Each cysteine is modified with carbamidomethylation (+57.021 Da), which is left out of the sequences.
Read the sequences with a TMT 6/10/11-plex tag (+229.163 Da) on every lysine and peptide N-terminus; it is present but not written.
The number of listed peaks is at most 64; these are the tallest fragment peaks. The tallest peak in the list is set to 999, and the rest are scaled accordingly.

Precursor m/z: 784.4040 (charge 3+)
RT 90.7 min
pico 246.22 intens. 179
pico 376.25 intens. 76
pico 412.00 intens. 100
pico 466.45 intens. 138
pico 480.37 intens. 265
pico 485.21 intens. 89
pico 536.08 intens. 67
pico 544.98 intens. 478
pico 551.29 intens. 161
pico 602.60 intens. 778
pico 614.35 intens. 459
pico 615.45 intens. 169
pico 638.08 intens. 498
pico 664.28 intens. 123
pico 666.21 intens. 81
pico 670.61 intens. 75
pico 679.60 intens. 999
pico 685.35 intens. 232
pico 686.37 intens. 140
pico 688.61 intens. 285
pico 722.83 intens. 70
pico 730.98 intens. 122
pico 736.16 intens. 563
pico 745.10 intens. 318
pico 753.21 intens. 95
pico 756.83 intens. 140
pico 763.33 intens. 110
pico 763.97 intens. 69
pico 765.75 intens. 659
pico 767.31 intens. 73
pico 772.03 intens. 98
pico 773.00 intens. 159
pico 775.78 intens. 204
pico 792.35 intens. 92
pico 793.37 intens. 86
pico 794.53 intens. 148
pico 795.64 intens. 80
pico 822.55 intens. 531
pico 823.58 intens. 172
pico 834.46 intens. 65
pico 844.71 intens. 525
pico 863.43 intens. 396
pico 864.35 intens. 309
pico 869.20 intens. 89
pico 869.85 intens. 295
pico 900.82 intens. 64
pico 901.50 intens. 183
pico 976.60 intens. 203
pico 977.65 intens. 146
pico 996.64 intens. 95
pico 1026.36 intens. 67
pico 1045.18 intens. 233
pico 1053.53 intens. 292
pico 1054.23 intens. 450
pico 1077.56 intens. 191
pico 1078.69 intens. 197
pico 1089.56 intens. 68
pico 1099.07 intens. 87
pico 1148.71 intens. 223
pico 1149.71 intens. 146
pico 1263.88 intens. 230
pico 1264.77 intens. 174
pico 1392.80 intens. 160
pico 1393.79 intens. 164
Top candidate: AALEAHHEDATLAQIW[Trp->Kynurenin]DAR (0.90)
Mods: oxidation to kynurenine on W16
Molecular formula: C99[13C]4H160N29[15N]O33
Calculated monoisotopic mass: 2350.1869 Da
Matched intensity: 71%
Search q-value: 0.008
Measured neutral mass: 2350.190 Da
Stretches of unproven order: A2-L3, W16-D17, A18-R19
Ion assignments: y2 246.22, b6++ 412.00, b7++ 480.37, b3 485.21, b8++ 544.98, y4 551.29, b9++ 602.60, b4 614.35, b4 iso1 615.45, b10++ 638.08, y5 664.28, b11-H2O++ 679.60, b5 685.35, b11++ 688.61, b12-H2O++ 736.16, b12++ 745.10, y13++ 765.75, y6 792.35, a6 794.53, b6 822.55, b6 iso1 823.58, b14++ 844.71, y7 863.43, y15++ 869.85, b15++ 900.82, y8 976.60, y8 iso1 977.65, y18++ 1026.36, b17++ 1053.53, y9 1077.56, y10 1148.71, y10 iso1 1149.71, y12 1392.80, y12 iso1 1393.79

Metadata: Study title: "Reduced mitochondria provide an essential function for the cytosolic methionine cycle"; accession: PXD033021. Organism: Paratrimastix pyriformis. Sample details: material: cells; tmt channels: differential centrifugation subcellular fractions (LOPIT). For digestion, trypsin was used. Instrument: Orbitrap Fusion; fragmentation: CID. Fragment tolerance: 0.5 m/z.